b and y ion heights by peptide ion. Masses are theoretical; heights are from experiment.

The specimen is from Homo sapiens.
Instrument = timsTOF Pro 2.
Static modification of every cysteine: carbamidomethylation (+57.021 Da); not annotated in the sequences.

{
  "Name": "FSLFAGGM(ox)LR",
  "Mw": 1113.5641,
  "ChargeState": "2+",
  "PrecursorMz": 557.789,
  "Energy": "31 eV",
  "masses": [348.192,492.260,495.260,549.281,620.318,767.387,880.471,967.503],
  "heights": [45,27,23,70,100,20,18,18],
  "annotation": ["b3","y4","b4","y5","y6","y7","y8","y9"]
}

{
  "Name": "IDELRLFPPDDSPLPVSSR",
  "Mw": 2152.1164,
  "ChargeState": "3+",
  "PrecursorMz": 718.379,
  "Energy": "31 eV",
  "masses": [229.118,262.151,273.156,349.183,378.224,421.740,444.253,448.251,492.779,545.304,585.293,598.819,627.346,633.820,656.333,658.388,699.849,740.430,748.375,755.441,804.917,841.947,842.473,887.499,898.489,963.010,984.551,1020.523,1072.527,1169.580,1266.632,1398.690],
  "heights": [6,31,31,6,31,43,49,12,24,100,12,28,7,56,16,19,24,34,31,39,24,15,24,32,12,32,6,14,6,28,6,39],
  "annotation": ["b2","y2","y5 2+","y3","y7 2+","y8 2+","b7 2+","y4","b8 2+","y5","y11 2+","b10 2+","b5","y12 2+","b11 2+","y6","b12 2+","b6","b13 2+","y7","b14 2+","y15 2+","y8","b7","y16 2+","y17 2+","b8","y18 2+","y10","y11","y12","b12"]
}

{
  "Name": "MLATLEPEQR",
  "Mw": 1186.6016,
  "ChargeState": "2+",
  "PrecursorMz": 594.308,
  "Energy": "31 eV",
  "masses": [245.132,303.178,316.169,417.217,432.220,529.273,530.301,658.315,659.343,771.400,872.447,943.484,1056.568],
  "heights": [33,27,43,27,20,100,10,94,36,65,58,17,17],
  "annotation": ["b2","y2","b3","b4","y3","y4","b5","y5","b6","y6","y7","y8","y9"]
}

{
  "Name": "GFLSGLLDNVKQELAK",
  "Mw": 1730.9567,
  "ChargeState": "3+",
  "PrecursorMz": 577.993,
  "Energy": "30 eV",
  "masses": [331.234,465.274,579.330,588.335,635.872,664.383,707.899,716.430,1044.568],
  "heights": [32,61,100,31,53,30,78,66,30],
  "annotation": ["y3","y8 2+","y10 2+","y5","y11 2+","y12 2+","y13 2+","y6","y9"]
}

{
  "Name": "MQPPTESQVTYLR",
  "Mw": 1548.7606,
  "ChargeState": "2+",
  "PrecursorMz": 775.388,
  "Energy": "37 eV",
  "masses": [357.159,451.266,552.314,866.473,899.393,995.516,1096.563,1193.616,1290.669],
  "heights": [86,39,100,54,82,75,82,46,79],
  "annotation": ["b3","y3","y4","y7","b8","y8","y9","y10","y11"]
}

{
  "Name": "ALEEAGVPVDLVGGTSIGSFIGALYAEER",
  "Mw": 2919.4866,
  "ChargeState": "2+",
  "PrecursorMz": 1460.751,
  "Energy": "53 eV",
  "masses": [514.251,670.341,851.426,1094.573,1168.600,1312.653,1408.732,1608.848],
  "heights": [40,100,18,18,42,19,18,18],
  "annotation": ["b5","b7","y7","b11","y10","y12","b15","b17"]
}

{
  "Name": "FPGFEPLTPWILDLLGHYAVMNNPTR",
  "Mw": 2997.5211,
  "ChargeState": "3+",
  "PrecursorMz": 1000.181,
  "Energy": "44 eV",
  "masses": [449.218,578.261,889.445,986.498,1055.549,1106.073,1172.578,1202.573,1211.141,1259.595,1398.746],
  "heights": [17,64,47,17,100,52,40,45,47,83,84],
  "annotation": ["b4","b5","b8","b9","y18 2+","y19 2+","b10","y10","y21 2+","y11","b12"]
}

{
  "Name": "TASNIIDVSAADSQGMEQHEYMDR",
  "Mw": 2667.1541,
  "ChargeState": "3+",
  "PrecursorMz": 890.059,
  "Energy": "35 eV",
  "masses": [260.124,290.146,357.150,374.167,487.251,554.230,584.250,600.335,648.261,715.362,813.320,814.430,848.838,850.351,884.357,927.873,977.407,978.410,1034.920,1091.462,1107.452,1148.004,1205.026,1248.542],
  "heights": [65,19,46,100,31,60,32,23,12,49,11,26,80,26,40,82,25,52,41,44,53,23,23,24],
  "annotation": ["b3","y2","y5 2+","b4","b5","y8 2+","y4","b6","y10 2+","b7","y13 2+","b8","y14 2+","y6","y15 2+","y16 2+","y17 2+","y7","y18 2+","y19 2+","y8","y20 2+","y21 2+","y22 2+"]
}

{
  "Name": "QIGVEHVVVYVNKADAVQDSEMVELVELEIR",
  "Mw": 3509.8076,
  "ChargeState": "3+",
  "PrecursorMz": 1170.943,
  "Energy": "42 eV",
  "masses": [398.240,417.246,530.330,659.372,664.341,758.441,1033.039,1424.244,1557.295,1561.778],
  "heights": [100,52,50,25,100,45,55,66,75,59],
  "annotation": ["b4","y3","y4","y5","b6","y6","b19 2+","y25 2+","y27 2+","y13"]
}